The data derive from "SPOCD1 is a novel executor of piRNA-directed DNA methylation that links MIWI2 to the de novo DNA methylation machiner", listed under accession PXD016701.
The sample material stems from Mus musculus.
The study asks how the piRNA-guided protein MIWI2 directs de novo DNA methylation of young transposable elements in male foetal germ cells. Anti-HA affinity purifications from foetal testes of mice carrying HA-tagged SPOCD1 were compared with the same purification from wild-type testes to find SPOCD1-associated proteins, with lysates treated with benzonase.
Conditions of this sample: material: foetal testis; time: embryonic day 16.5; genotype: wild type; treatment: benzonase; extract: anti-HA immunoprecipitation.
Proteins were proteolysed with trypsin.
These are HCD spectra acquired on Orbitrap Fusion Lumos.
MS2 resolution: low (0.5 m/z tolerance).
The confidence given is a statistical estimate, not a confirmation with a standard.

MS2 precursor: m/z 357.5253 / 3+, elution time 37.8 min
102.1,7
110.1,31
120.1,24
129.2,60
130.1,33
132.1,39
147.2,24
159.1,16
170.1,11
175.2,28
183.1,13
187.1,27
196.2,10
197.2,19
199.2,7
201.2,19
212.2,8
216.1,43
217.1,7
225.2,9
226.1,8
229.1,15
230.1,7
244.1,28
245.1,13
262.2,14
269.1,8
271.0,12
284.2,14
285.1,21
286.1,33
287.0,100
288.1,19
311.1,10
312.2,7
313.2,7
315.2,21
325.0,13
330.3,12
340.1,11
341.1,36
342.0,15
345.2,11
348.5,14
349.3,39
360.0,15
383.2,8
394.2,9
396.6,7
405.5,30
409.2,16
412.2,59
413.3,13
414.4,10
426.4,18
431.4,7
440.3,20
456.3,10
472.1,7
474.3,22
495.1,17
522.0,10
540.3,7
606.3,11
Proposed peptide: GWEGTKPPAK
P(correct): 0.99
Protein match: Breast cancer anti-estrogen resistance protein 1 (Bcar1, Q61140)
Location: 206-215
Species: Mus musculus
Precursor neutral mass: 1069.554 Da
Stretches of unproven order: G1-W2, E3-T5, P8-A9
Ion assignments:
m/z 147.2: y1
m/z 315.2: y3
m/z 412.2: y4
m/z 540.3: y5
m/z 271.0: y5^2
m/z 244.1: b2
m/z 330.3: b6^2
m/z 129.2: y1-H2O
m/z 394.2: y4-H2O
m/z 216.1: a2
m/z 345.2: a3
m/z 159.1: imm. W
m/z 413.3: y4 13C